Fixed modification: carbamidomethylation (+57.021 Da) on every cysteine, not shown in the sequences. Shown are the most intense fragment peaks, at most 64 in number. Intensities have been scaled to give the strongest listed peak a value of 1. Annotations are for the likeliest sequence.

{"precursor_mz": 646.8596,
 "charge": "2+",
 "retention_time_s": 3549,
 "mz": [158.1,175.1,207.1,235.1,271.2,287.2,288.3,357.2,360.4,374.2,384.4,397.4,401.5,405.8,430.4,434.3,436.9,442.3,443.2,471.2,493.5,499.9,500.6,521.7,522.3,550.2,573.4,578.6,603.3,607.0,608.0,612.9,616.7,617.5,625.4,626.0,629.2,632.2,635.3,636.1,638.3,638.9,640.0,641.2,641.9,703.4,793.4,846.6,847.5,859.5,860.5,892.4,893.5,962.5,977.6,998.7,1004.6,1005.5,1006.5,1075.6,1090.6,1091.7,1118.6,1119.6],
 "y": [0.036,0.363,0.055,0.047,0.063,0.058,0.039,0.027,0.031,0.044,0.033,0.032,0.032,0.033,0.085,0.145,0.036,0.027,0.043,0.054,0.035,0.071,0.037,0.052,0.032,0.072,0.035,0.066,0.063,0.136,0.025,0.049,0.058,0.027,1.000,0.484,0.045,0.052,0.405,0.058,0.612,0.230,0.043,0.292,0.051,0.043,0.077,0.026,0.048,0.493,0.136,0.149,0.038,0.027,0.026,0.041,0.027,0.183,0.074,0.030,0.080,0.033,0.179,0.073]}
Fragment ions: -
Proposed sequence: unidentified
Precursor neutral mass: 1291.705 Da

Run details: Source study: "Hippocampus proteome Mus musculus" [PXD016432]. Sample species: Mus musculus. The protein sample was treated with trypsin for digestion. The fragmentation method was HCD, and the measurements were made on Orbitrap Fusion ETD. MS2 resolution: low (0.5 m/z tolerance).